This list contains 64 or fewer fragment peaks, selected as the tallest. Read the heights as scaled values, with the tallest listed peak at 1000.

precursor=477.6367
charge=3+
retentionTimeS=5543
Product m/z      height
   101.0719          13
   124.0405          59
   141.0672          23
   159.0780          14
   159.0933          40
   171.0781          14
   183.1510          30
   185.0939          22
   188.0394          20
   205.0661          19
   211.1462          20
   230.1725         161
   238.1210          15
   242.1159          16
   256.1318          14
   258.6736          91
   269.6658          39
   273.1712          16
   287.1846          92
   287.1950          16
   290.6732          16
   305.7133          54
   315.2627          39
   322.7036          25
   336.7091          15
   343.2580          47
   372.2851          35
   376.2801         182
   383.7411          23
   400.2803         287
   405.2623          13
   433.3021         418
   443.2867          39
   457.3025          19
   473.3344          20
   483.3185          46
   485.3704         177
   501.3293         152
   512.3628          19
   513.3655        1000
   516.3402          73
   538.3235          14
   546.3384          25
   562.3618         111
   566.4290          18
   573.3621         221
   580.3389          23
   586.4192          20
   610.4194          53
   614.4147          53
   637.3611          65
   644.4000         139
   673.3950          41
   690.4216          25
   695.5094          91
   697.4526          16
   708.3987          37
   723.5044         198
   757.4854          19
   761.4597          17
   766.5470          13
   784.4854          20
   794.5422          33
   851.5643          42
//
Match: (+229.16)-IGLPLAGM(+15.99)GK(+229.16) [99%]
PTMs: a TMT 6/10/11-plex tag on the N-terminus, oxidation on M8 and a TMT 6/10/11-plex tag on K10
Monoisotopic mass: 1429.8733 Da
Precursor error: +10.5 ppm
Matched intensity: 75%
Cleavages seen: 9 of 9
Species: Desulfitobacterium hafniense
Observed mass: 1429.888 Da
Peptide ends: one end was not made by the enzyme
Order taken from the database: none
Matched peaks: 376.2801 = y1, 433.3021 = y2, 580.3389 = y3, 290.6732 = y3++, 637.3611 = y4, 708.3987 = y5, 343.2580 = b1, 400.2803 = b2, 513.3655 = b3, 610.4194 = b4, 723.5044 = b5, 794.5422 = b6, 851.5643 = b7, 516.3402 = y3-CH4SO, 258.6736 = y3-CH4SO++, 573.3621 = y4-CH4SO, 644.4000 = y5-CH4SO, 757.4854 = y6-CH4SO, 315.2627 = a1, 372.2851 = a2, 485.3704 = a3, 695.5094 = a5, 766.5470 = a6, 183.1510 = int LP-CO, 205.0661 = int GM(+15.99), 211.1462 = int LP, 230.1725 = tag ion

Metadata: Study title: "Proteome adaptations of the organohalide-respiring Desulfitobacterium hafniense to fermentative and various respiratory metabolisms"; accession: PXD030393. This sample is of Desulfitobacterium hafniense DCB-2 origin. Conditions of this sample: strain: DCB-2; material: cells; extract: OFF-Gel peptide fraction; fraction: 12. Digestion: trypsin. Acquisition: HCD on Orbitrap Fusion Lumos.